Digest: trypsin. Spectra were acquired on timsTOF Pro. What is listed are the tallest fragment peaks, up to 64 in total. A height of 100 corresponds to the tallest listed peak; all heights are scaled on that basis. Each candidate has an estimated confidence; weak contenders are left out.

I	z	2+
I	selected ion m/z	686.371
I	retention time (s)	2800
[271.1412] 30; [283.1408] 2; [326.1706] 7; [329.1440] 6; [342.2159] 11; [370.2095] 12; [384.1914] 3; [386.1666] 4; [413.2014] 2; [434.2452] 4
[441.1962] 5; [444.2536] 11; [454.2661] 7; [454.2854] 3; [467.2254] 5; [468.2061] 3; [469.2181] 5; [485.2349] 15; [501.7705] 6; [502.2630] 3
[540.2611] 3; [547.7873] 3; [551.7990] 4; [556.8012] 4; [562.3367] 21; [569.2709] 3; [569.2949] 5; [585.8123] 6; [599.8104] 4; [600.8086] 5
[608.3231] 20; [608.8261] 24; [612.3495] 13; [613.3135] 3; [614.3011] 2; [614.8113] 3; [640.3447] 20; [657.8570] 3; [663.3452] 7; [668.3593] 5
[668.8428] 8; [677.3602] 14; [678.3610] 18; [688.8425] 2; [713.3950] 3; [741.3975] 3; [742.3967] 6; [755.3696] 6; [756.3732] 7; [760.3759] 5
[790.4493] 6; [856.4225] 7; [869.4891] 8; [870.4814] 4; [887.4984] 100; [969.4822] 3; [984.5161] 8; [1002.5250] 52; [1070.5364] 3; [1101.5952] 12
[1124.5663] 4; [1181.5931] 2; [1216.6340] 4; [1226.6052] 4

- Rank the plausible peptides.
  * GVNVDPLDKWTK - 99%

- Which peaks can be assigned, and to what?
  - 434.2452: y3
- 562.3367: y4
- 677.3602: y5
- 790.4493: y6
- 887.4984: y7
- 444.2536: y7++
- 1002.5250: y8
- 501.7705: y8++
- 1101.5952: y9
- 608.3231: y10++
- 657.8570: y11++
- 271.1412: b3
- 370.2095: b4
- 485.2349: b5
- 1124.5663: b10
- 613.3135: b11++
- 869.4891: y7-H2O
- 870.4814: y7-NH3
- 984.5161: y8-H2O
- 599.8104: y10-NH3++
- 467.2254: b5-H2O
- 468.2061: b5-NH3
- 342.2159: a4
- 326.1706: int(DPL)
- 329.1440: int(NVD)
- 441.1962: int(DPLD)
- 454.2661: int(PLDK)
- 640.3447: int(PLDKW)
- 741.3975: int(PLDKWT)
- 608.8261: y10++ 13C

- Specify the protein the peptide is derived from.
  SAM-dependent MTase RsmB/NOP-type domain-containing protein (EDS130_LOCUS11755, A0A814CE97, Adineta ricciae), residues 306 to 317 (shared; other genes: 11).